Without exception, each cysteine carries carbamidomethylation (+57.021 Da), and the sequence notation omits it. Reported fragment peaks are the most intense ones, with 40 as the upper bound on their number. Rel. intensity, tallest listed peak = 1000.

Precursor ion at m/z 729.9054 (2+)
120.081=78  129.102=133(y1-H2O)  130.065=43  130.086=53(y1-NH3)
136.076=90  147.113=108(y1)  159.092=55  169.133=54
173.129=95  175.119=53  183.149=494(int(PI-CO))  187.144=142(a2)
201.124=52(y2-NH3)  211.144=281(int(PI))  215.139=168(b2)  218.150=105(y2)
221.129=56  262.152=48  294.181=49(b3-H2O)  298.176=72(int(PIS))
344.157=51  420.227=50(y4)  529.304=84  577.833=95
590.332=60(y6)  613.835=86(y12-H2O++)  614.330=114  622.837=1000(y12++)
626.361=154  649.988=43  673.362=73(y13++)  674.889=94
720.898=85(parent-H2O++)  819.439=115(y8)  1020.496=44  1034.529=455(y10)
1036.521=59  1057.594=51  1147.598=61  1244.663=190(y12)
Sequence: LTPISQTQGLAMAK (confidence 99%)
Formula: C63H111N17O20S; Calculated mass: 1457.7912 Da; Error: +3.5 ppm; Share of listed intensity explained: 73%; Species: Pristionchus pacificus; Measured neutral mass: 1457.796 Da; Order not fixed by the main ion series: P3-I4, S5-Q6, T7-Q8, G9-L10, A11-M12

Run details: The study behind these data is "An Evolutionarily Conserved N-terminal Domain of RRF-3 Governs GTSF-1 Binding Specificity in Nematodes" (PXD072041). The study covers Caenorhabditis briggsae and Pristionchus pacificus. The study tests whether the nematode GTSF-1 binds the RNA-dependent RNA polymerase RRF-3, rather than PIWI, across nematode species, and maps the binding domain. Immunoprecipitation with mass spectrometry of GTSF-1 from gravid adult lysates of C. briggsae and P. pacificus was compared with rabbit IgG control pull-downs or gtsf-1 deletion animals, with 4 biological replicates. Recorded for this sample: material: whole animals (gravid adults); genotype: wild type; treatment: IgG control (rabbit IgG); time: adult; extract: immunoprecipitation. Enzymatic digestion was performed using trypsin. Fragmentation was carried out by HCD, with Q Exactive Plus as the instrument.